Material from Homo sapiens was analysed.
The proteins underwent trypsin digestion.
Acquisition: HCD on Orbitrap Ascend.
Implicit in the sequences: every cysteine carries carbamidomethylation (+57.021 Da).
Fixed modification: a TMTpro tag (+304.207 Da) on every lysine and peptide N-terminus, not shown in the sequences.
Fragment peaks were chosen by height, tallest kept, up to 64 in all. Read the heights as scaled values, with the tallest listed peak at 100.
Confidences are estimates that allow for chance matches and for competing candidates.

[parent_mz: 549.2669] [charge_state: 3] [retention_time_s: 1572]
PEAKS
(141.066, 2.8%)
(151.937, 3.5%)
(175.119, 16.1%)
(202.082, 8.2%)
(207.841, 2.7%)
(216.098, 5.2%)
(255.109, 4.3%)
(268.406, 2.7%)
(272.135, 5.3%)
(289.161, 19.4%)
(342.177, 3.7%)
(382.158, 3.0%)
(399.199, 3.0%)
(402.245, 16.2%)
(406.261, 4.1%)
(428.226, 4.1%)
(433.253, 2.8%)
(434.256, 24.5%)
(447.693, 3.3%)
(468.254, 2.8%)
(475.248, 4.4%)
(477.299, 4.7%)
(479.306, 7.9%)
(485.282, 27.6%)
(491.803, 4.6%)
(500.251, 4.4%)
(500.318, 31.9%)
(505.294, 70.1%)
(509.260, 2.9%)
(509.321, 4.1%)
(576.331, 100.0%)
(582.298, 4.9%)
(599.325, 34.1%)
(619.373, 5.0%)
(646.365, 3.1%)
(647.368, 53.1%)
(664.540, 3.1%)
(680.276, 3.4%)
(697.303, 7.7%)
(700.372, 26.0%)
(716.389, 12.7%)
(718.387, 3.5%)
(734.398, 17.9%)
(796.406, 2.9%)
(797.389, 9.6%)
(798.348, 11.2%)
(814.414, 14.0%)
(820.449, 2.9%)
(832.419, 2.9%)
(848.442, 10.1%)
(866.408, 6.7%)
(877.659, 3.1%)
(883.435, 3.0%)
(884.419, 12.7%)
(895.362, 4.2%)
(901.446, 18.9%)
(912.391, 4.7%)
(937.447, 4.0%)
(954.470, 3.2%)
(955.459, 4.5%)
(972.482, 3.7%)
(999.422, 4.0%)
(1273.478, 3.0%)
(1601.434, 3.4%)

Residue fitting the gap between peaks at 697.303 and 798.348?
Measured gap 101.045 versus residue mass 101.048: a match to threonine (T).

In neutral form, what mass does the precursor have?
1644.779 Da, where the mass equals 3 times (m/z − 1.00728).

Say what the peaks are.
[(175.119, "y1"), (202.082, "internal-SN"), (216.098, "internal-NT"), (272.135, "y2-NH3"), (289.161, "y2"), (402.245, "y3"), (406.261, "a1"), (434.256, "b1"), (447.693, "y7-H2O^2"), (477.299, "a2"), (485.282, "y4-H3PO4"), (505.294, "b2"), (576.331, "b3"), (599.325, "y5-H3PO4"), (619.373, "a4"), (647.368, "b4"), (680.276, "y5-NH3"), (697.303, "y5"), (700.372, "y6-H3PO4"), (716.389, "b5-H2O"), (734.398, "b5"), (798.348, "y6"), (814.414, "y7-H3PO4"), (820.449, "a6"), (848.442, "b6"), (895.362, "y7-NH3"), (901.446, "y8-H3PO4"), (912.391, "y7"), (972.482, "y9-H3PO4"), (999.422, "y8")]

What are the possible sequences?
EAAASNTNT(ph)LNR
Est. probability: 99%

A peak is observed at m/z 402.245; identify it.
mz=402.245; ion=y3; description=the last 3 residues (LNR), charge 1+

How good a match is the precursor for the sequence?
The calculated m/z equals 549.2670; accordingly, the error equals -0.3 ppm.